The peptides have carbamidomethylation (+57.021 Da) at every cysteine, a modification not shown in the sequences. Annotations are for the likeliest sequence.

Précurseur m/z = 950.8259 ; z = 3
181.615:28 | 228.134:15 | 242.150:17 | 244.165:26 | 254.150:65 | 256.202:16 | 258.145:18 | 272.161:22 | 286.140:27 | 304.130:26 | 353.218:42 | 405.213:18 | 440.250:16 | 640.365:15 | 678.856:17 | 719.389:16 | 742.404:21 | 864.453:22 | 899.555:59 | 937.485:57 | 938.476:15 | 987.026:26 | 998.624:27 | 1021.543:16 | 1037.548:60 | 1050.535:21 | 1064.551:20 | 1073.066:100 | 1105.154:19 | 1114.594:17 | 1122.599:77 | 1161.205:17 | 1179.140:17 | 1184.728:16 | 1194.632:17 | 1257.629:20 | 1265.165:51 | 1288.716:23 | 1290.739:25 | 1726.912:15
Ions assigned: 719.389 = y(6) | 1194.632 = y(10) | 1726.912 = y(16) | 937.485 = y(17)(2+) +F | 987.026 = y(18)(2+) +V | 1037.548 = y(19)(2+) +T | 1073.066 = y(20)(2+) +A | 1122.599 = y(21)(2+) +V | 1179.140 = y(22)(2+) +I | 1265.165 = y(24)(2+) +N[+0.9840]G | 1064.551 = y(20)-NH3(2+) | 304.130 = b(3)-H2O | 254.150 = int. VAT-H2O | 272.161 = int. VAT | 286.140 = int. N[+0.9840]GI | 405.213 = int. TVFG
Leading candidate: SSFN[+0.9840]GIVATVFGATGFVGRYVCNKLGK (fairly high)
Molecular formula: C129H200N34O37S; Theoretical neutral mass: 2849.4534 Da; Share of listed intensity explained: 54%; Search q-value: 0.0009; Residues the ladder does not order: S1-F3, N4-G5, G12-V17, G18-V21, C22-K27

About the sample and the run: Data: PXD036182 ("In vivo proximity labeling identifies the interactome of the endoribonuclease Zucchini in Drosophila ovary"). The analysed material came from Drosophila melanogaster. Experimental condition: material: ovary; genotype: transgenic Zucchini-TurboID; treatment: bait: Zucchini-TurboID; extract: streptavidin-enriched biotinylated peptides. The enzyme used for digestion was trypsin. Fragment spectra were generated by HCD and measured on Orbitrap Eclipse.